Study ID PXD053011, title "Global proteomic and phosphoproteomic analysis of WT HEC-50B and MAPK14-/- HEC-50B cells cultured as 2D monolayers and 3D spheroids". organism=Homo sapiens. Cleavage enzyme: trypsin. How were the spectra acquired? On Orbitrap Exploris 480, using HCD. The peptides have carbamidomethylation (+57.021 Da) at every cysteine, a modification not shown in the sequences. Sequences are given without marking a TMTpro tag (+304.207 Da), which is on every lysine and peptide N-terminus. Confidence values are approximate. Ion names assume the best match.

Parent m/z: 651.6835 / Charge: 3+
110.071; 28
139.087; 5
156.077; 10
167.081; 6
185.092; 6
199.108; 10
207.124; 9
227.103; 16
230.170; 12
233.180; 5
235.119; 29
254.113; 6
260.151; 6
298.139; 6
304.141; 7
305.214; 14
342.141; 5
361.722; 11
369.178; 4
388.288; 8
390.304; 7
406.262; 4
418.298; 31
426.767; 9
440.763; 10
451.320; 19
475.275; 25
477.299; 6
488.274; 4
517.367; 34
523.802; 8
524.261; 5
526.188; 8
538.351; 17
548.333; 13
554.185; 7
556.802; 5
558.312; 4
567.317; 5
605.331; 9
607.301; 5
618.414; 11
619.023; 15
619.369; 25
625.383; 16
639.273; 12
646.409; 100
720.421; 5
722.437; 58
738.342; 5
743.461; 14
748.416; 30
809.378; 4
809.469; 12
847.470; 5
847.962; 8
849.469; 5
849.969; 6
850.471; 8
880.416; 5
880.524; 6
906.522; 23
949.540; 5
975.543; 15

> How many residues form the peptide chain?
It contains 12 residues.

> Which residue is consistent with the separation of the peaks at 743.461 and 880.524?
Peak-to-peak difference 137.063; matches histidine (H), residue mass 137.059.

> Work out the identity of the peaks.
{"imm. H": 110.071, "int(PS-H2O)": 167.081, "int(PS)": 185.092, "int(EP-CO)": 199.108, "int(PH-CO)": 207.124, "int(EP)": 227.103, "int(PH)": 235.119, "intact tag": 305.214, "y(4)²⁺": 361.722, "int(PSPS)": 369.178, "a(1)": 390.304, "b(1)": 418.298, "b(5)²⁺": 440.763, "y(1)": 451.320, "b(6)-H3PO4²⁺": 475.275, "y(7)-H3PO4²⁺": 488.274, "b(2)": 517.367, "b(7)-H3PO4²⁺": 523.802, "b(6)²⁺": 524.261, "y(2)": 538.351, "y(8)-H3PO4²⁺": 556.802, "b(8)-H3PO4²⁺": 567.317, "y(9)-H3PO4²⁺": 605.331, "b(8)-H2O²⁺": 607.301, "a(3)": 618.414, "precursor-H3PO4³⁺": 619.023, "y(3)": 625.383, "b(3)": 646.409, "y(4)": 722.437, "b(4)": 743.461, "y(5)": 809.469, "b(5)": 880.524, "y(6)": 906.522, "b(6)-H3PO4": 949.540, "y(7)-H3PO4": 975.543}

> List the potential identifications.
LVEPHS[Phospho]PSPSSK
Confidence: confident, 99%
Could also be: none

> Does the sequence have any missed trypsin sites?
No, none.

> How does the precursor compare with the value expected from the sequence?
Calculation gives m/z 651.6828, hence an error of +1.1 ppm.

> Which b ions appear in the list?
b1, b2, b3, b4, b5 and b6.

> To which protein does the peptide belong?
Zinc finger protein 609 (ZNF609, O15014), residues 571 to 582.